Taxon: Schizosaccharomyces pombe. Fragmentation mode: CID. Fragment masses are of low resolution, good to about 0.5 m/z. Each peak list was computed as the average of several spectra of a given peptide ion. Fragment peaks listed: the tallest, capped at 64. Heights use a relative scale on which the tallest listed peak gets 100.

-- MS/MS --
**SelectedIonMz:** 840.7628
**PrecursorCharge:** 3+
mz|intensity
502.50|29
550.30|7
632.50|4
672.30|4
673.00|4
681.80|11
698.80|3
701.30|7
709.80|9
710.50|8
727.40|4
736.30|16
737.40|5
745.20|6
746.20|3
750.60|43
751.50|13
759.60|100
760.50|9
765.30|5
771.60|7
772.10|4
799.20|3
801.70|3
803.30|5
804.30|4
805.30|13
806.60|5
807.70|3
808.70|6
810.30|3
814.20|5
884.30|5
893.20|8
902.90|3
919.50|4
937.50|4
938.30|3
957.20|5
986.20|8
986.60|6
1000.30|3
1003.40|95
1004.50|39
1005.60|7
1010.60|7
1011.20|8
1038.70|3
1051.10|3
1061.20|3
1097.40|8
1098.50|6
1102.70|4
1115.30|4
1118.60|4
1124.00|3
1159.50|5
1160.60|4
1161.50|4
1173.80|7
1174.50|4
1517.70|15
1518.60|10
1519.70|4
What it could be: {"GDINTFRPTIM(ox)VGVPAVWEM(ox)VR": 0.99}
Monoisotopic mass: 2519.2665 Da
Matched intensity: 65%
Source protein: Long-chain-fatty-acid--CoA ligase 1 (lcf1, O60135)
Species: Schizosaccharomyces pombe
Peaks accounted for: y8^2 502.50; y4 550.30; b12^2 681.80; b13^2 709.80; y5 736.30; y5 iso1 737.40; b14-18^2 750.60; b14^2 or y13^2 759.60; y14^2 810.30; b17^2 893.20; b18^2 986.20; y8 1003.40; y8 iso1 1004.50; y17^2 1010.60; y18^2 1061.20; b20^2 1124.00; y10 1159.50; y10 iso1 1160.60; y20^2 1174.50; b14 1517.70; b14 iso1 1518.60